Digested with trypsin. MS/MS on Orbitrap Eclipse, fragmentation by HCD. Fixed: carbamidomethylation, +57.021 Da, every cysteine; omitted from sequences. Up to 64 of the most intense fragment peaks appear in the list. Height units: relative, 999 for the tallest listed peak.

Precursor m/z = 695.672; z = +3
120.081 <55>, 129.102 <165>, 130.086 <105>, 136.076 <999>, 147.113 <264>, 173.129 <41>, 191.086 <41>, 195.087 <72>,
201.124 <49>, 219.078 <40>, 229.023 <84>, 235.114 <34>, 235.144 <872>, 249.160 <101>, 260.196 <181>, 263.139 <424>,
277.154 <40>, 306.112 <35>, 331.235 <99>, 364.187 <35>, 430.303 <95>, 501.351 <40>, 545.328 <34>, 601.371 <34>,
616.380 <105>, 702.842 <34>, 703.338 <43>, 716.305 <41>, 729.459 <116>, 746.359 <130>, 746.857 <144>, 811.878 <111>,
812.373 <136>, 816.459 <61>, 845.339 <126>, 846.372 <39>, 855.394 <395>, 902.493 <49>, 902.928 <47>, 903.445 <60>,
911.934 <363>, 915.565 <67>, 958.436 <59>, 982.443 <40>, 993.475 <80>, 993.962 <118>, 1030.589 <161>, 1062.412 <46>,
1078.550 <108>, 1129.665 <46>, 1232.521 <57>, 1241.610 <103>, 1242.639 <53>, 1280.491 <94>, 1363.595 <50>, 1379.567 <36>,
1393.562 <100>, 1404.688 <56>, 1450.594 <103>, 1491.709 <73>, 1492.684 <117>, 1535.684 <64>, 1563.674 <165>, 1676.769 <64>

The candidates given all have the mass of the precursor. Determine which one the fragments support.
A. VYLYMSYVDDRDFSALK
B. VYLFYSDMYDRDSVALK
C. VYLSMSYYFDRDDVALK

Option C.

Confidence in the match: 0.99
Annotated peaks:
  147.11 y1 +K
  260.20 y2 +L
  331.24 y3 +A
  430.30 y4 +V
  545.33 y5 +D
  816.46 y7 +RD
  1078.55 y9 +FD
  1241.61 y10 +Y
  1404.69 y11 +Y
  702.84 y11^2+
  1491.71 y12 +S
  746.36 y12^2+
  811.88 y13^2+ +M
  855.39 y14^2+ +S
  911.93 y15^2+ +L
  993.48 y16^2+ +Y
  263.14 b2 +VY
  129.10 y1-H2O
  130.09 y1-NH3
  902.93 y15-H2O^2+
  235.14 a2
  173.13 internal LS-CO
  191.09 internal SM-CO
  201.12 internal LS
  219.08 internal SM
  249.16 internal YL-CO
  277.15 internal YL
  306.11 internal SMS
  364.19 internal YLS
  120.08 imm F
  136.08 imm Y
  703.34 y11^2+ M+1
  746.86 y12^2+ M+1
  812.37 y13^2+ M+1